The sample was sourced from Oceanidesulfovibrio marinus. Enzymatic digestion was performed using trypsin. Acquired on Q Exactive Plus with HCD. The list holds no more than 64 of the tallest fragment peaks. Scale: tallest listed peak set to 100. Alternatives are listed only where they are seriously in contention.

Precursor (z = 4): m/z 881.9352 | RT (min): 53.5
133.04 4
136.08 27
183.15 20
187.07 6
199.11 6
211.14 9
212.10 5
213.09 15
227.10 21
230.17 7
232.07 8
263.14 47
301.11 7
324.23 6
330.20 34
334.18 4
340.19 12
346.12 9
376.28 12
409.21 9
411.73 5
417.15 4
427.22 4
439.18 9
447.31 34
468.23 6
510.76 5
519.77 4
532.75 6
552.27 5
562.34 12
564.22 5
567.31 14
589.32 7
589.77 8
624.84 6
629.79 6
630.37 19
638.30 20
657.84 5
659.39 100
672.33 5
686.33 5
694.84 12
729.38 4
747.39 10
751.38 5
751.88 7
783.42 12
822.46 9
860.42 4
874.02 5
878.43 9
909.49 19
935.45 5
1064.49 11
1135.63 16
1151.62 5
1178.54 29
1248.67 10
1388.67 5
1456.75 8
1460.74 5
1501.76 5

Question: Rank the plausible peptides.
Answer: (+229.16)-EMVASMGENPIIFAC(+57.02)ANPDPEISYPDAK(+229.16)
Reliability: 99%
Not ruled out: none

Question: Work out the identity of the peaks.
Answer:
* 376.28 = y1+
* 447.31 = y2+
* 562.34 = y3+
* 659.39 = y4+
* 330.20 = y4++
* 822.46 = y5+
* 411.73 = y5++
* 909.49 = y6+
* 1151.62 = y8+
* 1248.67 = y9+
* 624.84 = y9++
* 1460.74 = y11+
* 589.32 = b3+
* 747.39 = b5+
* 878.43 = b6+
* 935.45 = b7+
* 1064.49 = b8+
* 1178.54 = b9+
* 1388.67 = b11+
* 1501.76 = b12+
* 567.31 = y8-H2O++
* 729.38 = b5-H2O+
* 860.42 = b6-H2O+
* 183.15 = internal PI-CO
* 187.07 = internal GE
* 199.11 = internal PE-CO
* 211.14 = internal PI
* 212.10 = internal NP
* 213.09 = internal PD
* 227.10 = internal PE
* 232.07 = internal AC(+57.02)
* 301.11 = internal GEN
* 324.23 = internal PII
* 340.19 = internal PEI
* 346.12 = internal C(+57.02)AN
* 417.15 = internal AC(+57.02)AN
* 427.22 = internal PEIS
* 439.18 = internal PDPE
* 552.27 = internal PDPEI
* 133.04 = imm. C(cam)
* 136.08 = imm. Y
* 230.17 = whole tag

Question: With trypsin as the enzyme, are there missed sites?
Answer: None were missed.

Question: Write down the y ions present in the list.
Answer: y1, y2, y3, y4, y5, y6, y8, y9 and y11.

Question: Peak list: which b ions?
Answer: b3, b5, b6, b7, b8, b9, b11 and b12.